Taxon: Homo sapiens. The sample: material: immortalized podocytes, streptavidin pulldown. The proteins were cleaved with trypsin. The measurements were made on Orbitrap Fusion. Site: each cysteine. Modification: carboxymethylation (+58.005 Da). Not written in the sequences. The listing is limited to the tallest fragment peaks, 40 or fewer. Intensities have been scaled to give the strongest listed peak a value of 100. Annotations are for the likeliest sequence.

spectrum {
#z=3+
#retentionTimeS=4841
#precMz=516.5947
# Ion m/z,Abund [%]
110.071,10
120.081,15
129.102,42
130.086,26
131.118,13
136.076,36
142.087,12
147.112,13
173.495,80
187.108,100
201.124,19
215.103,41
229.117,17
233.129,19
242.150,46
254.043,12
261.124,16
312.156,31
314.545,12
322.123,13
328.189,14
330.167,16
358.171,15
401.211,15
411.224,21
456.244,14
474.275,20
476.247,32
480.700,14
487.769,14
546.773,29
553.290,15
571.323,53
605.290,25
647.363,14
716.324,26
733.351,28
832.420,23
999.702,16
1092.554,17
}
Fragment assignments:
147.11: y1 +K
476.25: y4 +SQN
605.29: y5 +E
733.35: y6 +Q
832.42: y7 +V
546.77: y9^2 +PY
215.10: b2 +DV
328.19: b3 +L
456.24: b4 +Q
553.29: b5 +P
129.10: y1-H2O
130.09: y1-NH3
716.32: y6-NH3
358.17: y6-H2O^2
187.11: a2
233.13: internal-PY-CO
242.15: internal-LQ
261.12: internal-PY
136.08: imm Y
ID: DVLQPYVQESQNK - confident, 99%
Modifications: none
Theoretical neutral mass: 1546.7627 Da
Mass error: -0.3 ppm
Bond coverage: 9 of 12
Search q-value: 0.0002
Taxon: Homo sapiens
Order taken from the database: D1-V2, S10-N12